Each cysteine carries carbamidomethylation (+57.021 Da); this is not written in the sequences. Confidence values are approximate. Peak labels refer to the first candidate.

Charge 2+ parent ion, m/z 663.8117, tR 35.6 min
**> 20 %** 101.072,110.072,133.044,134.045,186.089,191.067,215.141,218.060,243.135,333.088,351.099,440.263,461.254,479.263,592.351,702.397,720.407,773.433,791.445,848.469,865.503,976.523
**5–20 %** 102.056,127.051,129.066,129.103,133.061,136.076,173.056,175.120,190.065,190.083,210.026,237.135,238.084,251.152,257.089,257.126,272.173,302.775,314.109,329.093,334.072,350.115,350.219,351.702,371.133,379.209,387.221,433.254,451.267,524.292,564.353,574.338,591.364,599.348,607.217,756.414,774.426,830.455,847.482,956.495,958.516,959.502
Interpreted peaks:
m/z 175.12: y1
m/z 272.17: y2
m/z 440.26: y4
m/z 956.50: y9
m/z 257.09: b4
m/z 314.11: b5
m/z 371.13: b6
m/z 101.07: immonium Q
Matches:
1) [Formyl]-GGGGGGPGSFQPAPR [0.35]

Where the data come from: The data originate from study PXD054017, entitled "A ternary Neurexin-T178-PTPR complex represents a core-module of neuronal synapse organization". The study's record names Mus musculus and Rattus norvegicus. Digestion of the proteins employed trypsin. Fragmented by HCD.